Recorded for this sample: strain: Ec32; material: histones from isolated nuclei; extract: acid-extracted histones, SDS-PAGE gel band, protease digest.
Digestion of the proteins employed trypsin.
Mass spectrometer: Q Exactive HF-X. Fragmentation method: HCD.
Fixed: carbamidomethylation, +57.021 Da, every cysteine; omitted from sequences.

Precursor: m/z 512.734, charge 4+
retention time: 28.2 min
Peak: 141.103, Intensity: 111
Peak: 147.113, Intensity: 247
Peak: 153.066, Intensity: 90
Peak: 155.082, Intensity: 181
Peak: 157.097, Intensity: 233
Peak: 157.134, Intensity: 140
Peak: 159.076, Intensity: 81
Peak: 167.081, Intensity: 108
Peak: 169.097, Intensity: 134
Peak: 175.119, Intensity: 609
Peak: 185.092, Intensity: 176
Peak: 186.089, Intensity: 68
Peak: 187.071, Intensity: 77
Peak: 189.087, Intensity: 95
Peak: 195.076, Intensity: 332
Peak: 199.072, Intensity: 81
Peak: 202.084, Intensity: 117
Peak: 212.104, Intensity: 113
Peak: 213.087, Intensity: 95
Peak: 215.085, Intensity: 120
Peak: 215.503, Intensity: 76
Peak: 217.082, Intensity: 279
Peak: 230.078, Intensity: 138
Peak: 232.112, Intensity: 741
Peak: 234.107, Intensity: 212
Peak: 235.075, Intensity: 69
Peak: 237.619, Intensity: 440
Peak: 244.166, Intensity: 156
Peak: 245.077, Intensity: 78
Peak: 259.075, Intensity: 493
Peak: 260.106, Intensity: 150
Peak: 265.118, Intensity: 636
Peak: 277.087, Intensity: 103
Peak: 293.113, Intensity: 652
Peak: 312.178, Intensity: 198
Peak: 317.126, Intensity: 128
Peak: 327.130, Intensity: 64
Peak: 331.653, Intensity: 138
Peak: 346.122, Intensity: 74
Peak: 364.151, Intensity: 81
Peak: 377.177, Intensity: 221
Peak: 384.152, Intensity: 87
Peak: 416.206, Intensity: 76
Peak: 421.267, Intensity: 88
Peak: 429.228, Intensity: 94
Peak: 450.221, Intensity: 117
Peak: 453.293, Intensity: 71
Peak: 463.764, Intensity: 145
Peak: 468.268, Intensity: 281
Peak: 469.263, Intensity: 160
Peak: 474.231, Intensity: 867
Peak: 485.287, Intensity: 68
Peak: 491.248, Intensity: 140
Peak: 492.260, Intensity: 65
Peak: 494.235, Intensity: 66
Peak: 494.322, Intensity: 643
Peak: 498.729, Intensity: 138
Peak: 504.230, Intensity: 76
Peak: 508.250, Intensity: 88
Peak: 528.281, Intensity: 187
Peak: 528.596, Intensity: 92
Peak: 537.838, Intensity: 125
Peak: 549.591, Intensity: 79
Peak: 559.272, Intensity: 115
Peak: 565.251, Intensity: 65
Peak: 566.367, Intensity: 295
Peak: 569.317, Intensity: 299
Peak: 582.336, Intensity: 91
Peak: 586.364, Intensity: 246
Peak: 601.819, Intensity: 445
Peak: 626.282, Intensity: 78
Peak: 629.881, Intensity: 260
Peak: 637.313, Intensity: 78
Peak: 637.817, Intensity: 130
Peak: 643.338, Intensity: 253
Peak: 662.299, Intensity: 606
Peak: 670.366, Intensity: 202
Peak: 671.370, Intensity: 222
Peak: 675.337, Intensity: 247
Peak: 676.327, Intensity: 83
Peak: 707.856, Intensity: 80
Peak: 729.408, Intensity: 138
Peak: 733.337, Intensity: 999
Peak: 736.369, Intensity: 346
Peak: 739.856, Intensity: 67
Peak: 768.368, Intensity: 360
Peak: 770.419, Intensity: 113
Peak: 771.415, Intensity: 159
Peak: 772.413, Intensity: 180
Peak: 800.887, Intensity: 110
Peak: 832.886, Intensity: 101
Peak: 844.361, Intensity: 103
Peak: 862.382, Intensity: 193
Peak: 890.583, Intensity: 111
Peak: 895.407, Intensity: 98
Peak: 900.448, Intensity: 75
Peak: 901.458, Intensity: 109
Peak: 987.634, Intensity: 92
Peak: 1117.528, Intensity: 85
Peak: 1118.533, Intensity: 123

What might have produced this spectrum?
GPNDEGEM[Oxidation]FERPAKPSDR
Probability correct: 99%

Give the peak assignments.
474.231: y4+, 175.119: y1+, 601.819: y10++, 237.619: y4++, 768.368: y13++, 736.369: y13-CH4SO++, 643.338: y11-CH4SO++, 675.337: y11++, 377.177: y3+, 528.281: y9++, 155.082: b2+, 463.764: y8++, 770.419: y7+, 800.887: y14-CH4SO++, 832.886: y14++, 384.152: b4+, 707.856: y12-CH4SO++, 453.293: int RPAK, 739.856: y12++, 327.130: int PND

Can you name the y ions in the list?
y1, y3, y4, y7, y8, y9, y10, y11, y12, y13 and y14.

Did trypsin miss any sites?
The peptide contains none.